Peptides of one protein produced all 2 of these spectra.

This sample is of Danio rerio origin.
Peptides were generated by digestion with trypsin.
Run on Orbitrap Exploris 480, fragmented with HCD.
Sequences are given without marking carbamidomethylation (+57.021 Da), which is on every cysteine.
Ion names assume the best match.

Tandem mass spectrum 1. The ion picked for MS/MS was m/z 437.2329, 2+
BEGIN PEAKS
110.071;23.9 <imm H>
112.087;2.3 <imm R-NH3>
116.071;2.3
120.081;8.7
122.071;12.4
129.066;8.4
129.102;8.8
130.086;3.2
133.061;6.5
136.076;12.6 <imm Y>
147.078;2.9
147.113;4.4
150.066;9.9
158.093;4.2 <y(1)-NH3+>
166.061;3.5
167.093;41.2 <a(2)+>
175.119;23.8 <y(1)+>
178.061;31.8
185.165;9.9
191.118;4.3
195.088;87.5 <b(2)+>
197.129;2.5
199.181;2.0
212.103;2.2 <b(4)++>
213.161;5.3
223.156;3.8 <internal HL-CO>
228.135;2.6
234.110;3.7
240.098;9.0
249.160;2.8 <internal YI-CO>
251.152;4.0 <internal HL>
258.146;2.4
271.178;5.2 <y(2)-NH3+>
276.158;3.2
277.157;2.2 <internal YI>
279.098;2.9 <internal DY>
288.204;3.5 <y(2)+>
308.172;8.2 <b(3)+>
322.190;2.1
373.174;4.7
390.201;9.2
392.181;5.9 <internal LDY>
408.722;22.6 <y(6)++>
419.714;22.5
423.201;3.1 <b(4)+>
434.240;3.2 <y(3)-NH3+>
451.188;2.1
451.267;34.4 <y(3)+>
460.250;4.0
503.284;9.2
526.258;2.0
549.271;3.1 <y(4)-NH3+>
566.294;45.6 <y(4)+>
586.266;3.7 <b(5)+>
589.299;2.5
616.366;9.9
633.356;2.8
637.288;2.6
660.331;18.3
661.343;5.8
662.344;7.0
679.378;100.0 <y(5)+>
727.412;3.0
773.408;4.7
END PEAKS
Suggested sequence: GHLDYIR, probability 99%

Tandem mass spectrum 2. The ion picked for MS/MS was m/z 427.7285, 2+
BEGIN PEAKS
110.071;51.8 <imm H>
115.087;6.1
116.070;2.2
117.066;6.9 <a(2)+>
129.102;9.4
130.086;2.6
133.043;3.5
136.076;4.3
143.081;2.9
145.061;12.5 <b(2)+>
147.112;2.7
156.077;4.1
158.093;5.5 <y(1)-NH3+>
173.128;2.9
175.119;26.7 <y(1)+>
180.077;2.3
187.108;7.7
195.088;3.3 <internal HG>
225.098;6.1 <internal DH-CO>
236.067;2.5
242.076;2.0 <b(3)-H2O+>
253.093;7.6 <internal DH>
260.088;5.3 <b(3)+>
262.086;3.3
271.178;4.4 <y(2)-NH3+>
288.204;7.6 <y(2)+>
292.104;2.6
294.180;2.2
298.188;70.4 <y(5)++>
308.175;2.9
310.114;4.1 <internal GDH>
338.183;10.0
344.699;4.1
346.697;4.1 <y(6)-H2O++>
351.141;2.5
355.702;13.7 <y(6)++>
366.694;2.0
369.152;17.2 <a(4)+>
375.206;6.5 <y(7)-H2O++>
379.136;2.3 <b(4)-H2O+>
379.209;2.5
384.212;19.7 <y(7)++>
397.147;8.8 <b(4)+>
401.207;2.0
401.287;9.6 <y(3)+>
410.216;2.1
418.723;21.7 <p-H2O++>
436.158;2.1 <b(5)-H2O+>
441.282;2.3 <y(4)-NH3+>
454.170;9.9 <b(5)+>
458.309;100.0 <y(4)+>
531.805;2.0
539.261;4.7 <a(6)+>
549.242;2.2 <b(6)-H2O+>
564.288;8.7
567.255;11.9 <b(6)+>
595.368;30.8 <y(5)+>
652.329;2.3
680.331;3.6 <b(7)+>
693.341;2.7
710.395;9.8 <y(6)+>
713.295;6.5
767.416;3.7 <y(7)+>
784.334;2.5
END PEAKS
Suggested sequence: SGDHGIIR, probability 99%

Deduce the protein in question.
Coatomer subunit alpha (copa, Q6DRK5).

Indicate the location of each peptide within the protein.
GHLDYIR (91-97), SGDHGIIR (555-562).

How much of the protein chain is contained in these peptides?
1% coverage, from 15 of 1224 residues.